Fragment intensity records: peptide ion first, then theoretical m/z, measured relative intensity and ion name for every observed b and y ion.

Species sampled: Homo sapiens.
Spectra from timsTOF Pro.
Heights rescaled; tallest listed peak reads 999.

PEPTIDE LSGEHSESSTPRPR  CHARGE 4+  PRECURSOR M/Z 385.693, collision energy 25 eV
<pre>
Mz 263.166 Int 428 y4++
Mz 272.172 Int 534 y2
Mz 313.690 Int 418 y5++
Mz 465.244 Int 999 y8++
Mz 508.760 Int 534 y9++
Mz 577.289 Int 402 y10++
Mz 641.810 Int 328 y11++
Mz 670.321 Int 196 y12++
Mz 713.405 Int 238 y6
</pre>

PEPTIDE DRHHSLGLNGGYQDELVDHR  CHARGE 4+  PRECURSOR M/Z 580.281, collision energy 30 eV
<pre>
Mz 272.135 Int 464 b2
Mz 273.630 Int 594 b4++
Mz 312.178 Int 311 y2
Mz 317.146 Int 458 b5++
Mz 373.688 Int 540 b6++
Mz 402.199 Int 999 b7++
Mz 409.194 Int 505 b3
Mz 427.205 Int 429 y3
Mz 442.217 Int 353 y7++
Mz 458.741 Int 735 b8++
Mz 506.246 Int 423 y8++
Mz 515.763 Int 476 b9++
Mz 526.273 Int 811 y4
Mz 544.273 Int 652 b10++
Mz 546.253 Int 300 b4
Mz 572.784 Int 752 b11++
Mz 633.285 Int 388 b5
Mz 639.357 Int 112 y5
Mz 654.316 Int 517 b12++
Mz 701.821 Int 476 y12++
Mz 718.345 Int 71 b13++
Mz 746.369 Int 529 b6
Mz 758.363 Int 482 y13++
Mz 768.400 Int 241 y6
Mz 775.858 Int 59 b14++
Mz 803.391 Int 129 b7
Mz 840.380 Int 353 b15++
Mz 883.427 Int 511 y7
Mz 916.475 Int 388 b8
Mz 1011.485 Int 311 y8
Mz 1030.518 Int 359 b9
Mz 1144.561 Int 405 b11
Mz 1174.549 Int 364 y9
Mz 1288.592 Int 53 y11
</pre>

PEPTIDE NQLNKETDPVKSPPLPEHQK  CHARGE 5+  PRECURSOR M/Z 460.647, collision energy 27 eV
<pre>
Mz 275.171 Int 244 y2
Mz 319.666 Int 577 y5++
Mz 376.208 Int 527 y6++
Mz 412.230 Int 363 y3
Mz 472.228 Int 408 b8++
Mz 473.261 Int 999 y8++
Mz 541.273 Int 447 y4
Mz 638.326 Int 378 y5
Mz 677.852 Int 239 b12++
Mz 726.378 Int 204 b13++
Mz 751.410 Int 278 y6
Mz 848.462 Int 353 y7
Mz 943.448 Int 169 b8
</pre>

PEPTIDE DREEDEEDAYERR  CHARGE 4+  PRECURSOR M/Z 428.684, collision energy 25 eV
<pre>
Mz 272.135 Int 344 b2
Mz 312.167 Int 576 y4++
Mz 331.220 Int 310 y2
Mz 347.685 Int 399 y5++
Mz 401.178 Int 438 b3
Mz 405.199 Int 999 y6++
Mz 460.263 Int 310 y3
Mz 469.720 Int 955 y7++
Mz 530.221 Int 315 b4
Mz 534.241 Int 290 y8++
Mz 591.755 Int 418 y9++
Mz 645.247 Int 650 b5
Mz 774.290 Int 138 b6
Mz 809.390 Int 246 y6
Mz 903.333 Int 241 b7
</pre>

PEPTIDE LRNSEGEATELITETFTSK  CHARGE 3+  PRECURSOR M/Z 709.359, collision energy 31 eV
<pre>
Mz 407.203 Int 672 y7++
Mz 583.309 Int 336 y5
Mz 600.310 Int 720 b5
Mz 600.796 Int 913 b11++
Mz 657.331 Int 922 b6
Mz 657.338 Int 999 b12++
Mz 707.862 Int 903 b13++
Mz 712.351 Int 624 y6
Mz 763.883 Int 730 y14++
Mz 786.374 Int 490 b7
Mz 813.399 Int 817 y7
Mz 926.483 Int 471 y8
Mz 1087.501 Int 615 b10
</pre>